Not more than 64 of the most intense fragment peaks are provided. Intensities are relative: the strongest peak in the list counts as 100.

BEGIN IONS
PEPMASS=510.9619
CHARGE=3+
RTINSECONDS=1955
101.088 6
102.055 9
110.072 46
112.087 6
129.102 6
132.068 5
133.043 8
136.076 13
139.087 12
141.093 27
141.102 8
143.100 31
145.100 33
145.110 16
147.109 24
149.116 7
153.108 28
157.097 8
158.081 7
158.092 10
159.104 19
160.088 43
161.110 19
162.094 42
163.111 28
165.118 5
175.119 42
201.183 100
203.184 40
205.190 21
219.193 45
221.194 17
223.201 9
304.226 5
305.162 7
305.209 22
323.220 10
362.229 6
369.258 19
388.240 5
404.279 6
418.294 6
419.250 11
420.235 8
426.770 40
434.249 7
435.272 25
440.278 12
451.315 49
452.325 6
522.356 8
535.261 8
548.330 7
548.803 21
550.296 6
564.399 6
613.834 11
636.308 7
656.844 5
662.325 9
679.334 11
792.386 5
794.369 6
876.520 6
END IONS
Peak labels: 175.119 -> y(1) +R, 435.272 -> y(3) +LF, 550.296 -> y(4) +D, 679.334 -> y(5) +E, 794.369 -> y(6) +D, 369.258 -> b(1)++ +[+304.2054]-K[+304.2054], 426.770 -> b(2)++ +D, 548.803 -> b(4)++ +ED, 158.092 -> y(1)-NH3, 305.162 -> y(2)-NH3, 662.325 -> y(5)-NH3, 102.055 -> Imm-E, 112.087 -> Imm-R-NH3, 305.209 -> intact tag
Matches:
1) [+304.2054]-K[+304.2054]DEDLFR: very high
Modifications: an iTRAQ 8-plex tag on the N-terminus and an iTRAQ 8-plex tag on K1
Theoretical neutral mass: 1529.8663 Da
Species: Homo sapiens

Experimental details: Sample organism: Homo sapiens. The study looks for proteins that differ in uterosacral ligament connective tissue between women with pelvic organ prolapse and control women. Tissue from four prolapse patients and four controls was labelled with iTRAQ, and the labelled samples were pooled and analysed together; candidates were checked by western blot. The sample: material: uterosacral ligament connective tissue. Protease for the digest: trypsin. Mass spectrometer used: Q Exactive.